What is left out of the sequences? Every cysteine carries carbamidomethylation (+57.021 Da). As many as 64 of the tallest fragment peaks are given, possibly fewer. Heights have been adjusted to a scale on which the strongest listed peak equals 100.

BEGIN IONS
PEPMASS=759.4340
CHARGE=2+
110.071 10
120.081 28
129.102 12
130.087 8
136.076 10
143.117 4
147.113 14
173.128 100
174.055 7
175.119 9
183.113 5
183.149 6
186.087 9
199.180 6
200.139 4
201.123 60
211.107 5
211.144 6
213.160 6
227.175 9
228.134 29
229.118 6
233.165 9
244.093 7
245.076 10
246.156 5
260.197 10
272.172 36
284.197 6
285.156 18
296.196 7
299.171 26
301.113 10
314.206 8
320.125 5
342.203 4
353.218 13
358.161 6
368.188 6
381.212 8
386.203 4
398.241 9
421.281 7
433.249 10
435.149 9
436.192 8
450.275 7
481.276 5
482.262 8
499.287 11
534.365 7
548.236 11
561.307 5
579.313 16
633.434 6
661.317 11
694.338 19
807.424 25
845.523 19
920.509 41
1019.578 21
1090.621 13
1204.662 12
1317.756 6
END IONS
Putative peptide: SILNAVILDEW[Trp->Kynurenin]LK
Conf.: highly likely, 90%
Precursor error: +2.2 ppm
Backbone bonds with an ion: 11 of 12
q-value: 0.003
Residues the ladder does not order: S1-I2
Fragment assignments: y1-18 (129.102), y1-17 (130.087), y1 (147.113), a2 (173.128), b2-18 (183.113), NA internal (186.087), IL-28 internal (199.180), LN-28 internal (200.139), b2 (201.123), VI internal (213.160), IL internal (227.175), LN internal (228.134), LD internal (229.118), DE internal (245.076), y2 (260.197), AVI internal (284.197), NAV internal (285.156), b3-18 (296.196), LNA internal (299.171), b3 (314.206), EW[Trp->Kynurenin] internal (320.125), ILD internal (342.203), LDE internal (358.161), LNAV internal (398.241), y3-17 (433.249), DEW[Trp->Kynurenin] internal (435.149), y3 (450.275), b5-18 (481.276), b5-17 (482.262), b5 (499.287), LDEW[Trp->Kynurenin] internal (548.236), y4-18 (561.307), y4 (579.313), y5 (694.338), y6 (807.424), y7 (920.509), y8 (1019.578), y9 (1090.621), y10 (1204.662)

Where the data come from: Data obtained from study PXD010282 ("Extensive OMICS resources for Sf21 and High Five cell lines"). The study covers Spodoptera frugiperda and Trichoplusia ni. Sample details: strain: Sf21; material: cells; extract: tryptic peptides, high pH reversed-phase prefractionated; method: MaxQuant Andromeda peak list, HCD FTMS. Protein cleavage by trypsin. The peak lists were processed by MaxQuant, which moves fragments of known charge to their 1+ m/z.